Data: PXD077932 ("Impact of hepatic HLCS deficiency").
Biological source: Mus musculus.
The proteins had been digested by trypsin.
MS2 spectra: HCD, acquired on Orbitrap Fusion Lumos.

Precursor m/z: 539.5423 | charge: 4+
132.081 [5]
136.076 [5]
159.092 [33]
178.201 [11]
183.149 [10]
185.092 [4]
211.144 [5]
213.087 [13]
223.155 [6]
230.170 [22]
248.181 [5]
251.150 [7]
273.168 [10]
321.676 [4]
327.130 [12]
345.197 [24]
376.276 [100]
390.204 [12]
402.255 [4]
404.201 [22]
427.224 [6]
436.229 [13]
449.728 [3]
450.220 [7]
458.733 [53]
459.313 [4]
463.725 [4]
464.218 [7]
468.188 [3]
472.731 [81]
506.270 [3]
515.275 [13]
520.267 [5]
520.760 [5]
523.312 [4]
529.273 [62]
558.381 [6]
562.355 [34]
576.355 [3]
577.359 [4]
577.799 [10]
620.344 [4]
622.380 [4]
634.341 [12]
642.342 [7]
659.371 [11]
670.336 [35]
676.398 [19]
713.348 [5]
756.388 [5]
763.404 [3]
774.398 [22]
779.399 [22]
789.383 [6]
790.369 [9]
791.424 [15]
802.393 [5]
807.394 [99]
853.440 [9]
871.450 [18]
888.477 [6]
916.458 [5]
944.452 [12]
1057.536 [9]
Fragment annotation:
376.276 y1 +K[TMT6plex]
562.355 y2 +W
676.398 y3 +N
791.424 y4 +D
888.477 y5 +P
345.197 b1 +[TMT6plex]-N[Deamidated]
670.336 b5
807.394 b6 +H
404.201 b6 2+
944.452 b7 +H
472.731 b7 2+
1057.536 b8 +L
529.273 b8 2+
577.799 b9 2+ +P
634.341 b10 2+ +L
273.168 y2-NH3 2+
659.371 y3-NH3
774.398 y4-NH3
871.450 y5-NH3
436.229 y5-NH3 2+
789.383 b6-H2O
790.369 b6-NH3
463.725 b7-H2O 2+
464.218 b7-NH3 2+
520.267 b8-H2O 2+
520.760 b8-NH3 2+
642.342 a5
779.399 a6
916.458 a7
183.149 int. LP-CO
185.092 int. PD-CO
211.144 int. LP
213.087 int. PD
223.155 int. HL-CO
251.150 int. HL
327.130 int. PDN
159.092 immonium W
230.170 intact tag
Possible identities: {"[TMT6plex]-N[Deamidated]GGPNHHLPLPDNWK[TMT6plex]": "98%"}
Theoretical neutral mass: 2154.1376 Da
Mass error: +1.1 ppm
Bond coverage: 11 of 14
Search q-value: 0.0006
Source protein: Carboxypeptidase N catalytic chain (Cpn1, Q9JJN5)
Location: 176-190
Organism: Mus musculus
Order taken from the database: G2-N5